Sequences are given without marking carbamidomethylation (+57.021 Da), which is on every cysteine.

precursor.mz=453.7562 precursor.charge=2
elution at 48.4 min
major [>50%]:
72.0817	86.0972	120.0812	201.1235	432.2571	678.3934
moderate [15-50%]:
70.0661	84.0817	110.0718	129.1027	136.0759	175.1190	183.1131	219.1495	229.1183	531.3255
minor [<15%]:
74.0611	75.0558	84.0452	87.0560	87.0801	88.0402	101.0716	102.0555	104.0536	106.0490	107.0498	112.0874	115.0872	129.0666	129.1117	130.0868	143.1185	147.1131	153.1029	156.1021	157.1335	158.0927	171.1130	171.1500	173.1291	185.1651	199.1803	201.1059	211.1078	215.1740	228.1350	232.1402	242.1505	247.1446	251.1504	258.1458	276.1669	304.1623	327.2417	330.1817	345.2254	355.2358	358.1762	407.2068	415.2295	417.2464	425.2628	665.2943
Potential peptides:
- EVFVSGLR, probability 99%
Modified residues: none
Chemical formula: C41H67N11O12
Calculated mass: 905.4971 Da
Mass error: +0.9 ppm
Share of listed intensity explained: 72%
Bonds covered: 5 of 7
Protein match: CDP-diacylglycerol--glycerol-3-phosphate 3-phosphatidyltransferase (Pden_2342, A1B4I9)
Protein positions: 104-111
Neutral mass: 905.498 Da
Ion assignments: 72.08 (V immonium), 84.05 (E-H2O immonium), 86.10 (L/I immonium), 102.06 (a1), 112.09 (R-NH3 immonium), 120.08 (F immonium), 143.12 (GL-CO internal), 158.09 (y1-NH3), 171.11 (GL internal), 175.12 (y1), 201.12 (a2), 211.11 (b2-H2O), 219.15 (VF-CO internal), 229.12 (b2), 247.14 (VF internal), 258.15 (SGL internal), 345.23 (y3), 358.18 (b3-H2O), 415.23 (y4-NH3), 432.26 (y4), 531.33 (y5), 678.39 (y6)

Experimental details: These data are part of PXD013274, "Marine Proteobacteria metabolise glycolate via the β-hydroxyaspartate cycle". Origin (species): Paracoccus denitrificans PD1222. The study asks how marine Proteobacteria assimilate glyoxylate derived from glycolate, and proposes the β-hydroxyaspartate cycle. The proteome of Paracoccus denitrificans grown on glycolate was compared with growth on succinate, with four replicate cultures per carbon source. Experimental condition: strain: PD1222; material: cells; time: mid-exponential phase; extract: SDS lysate, tryptic peptides (SP3). Protease for the digest: trypsin. Acquisition instrument: Q Exactive.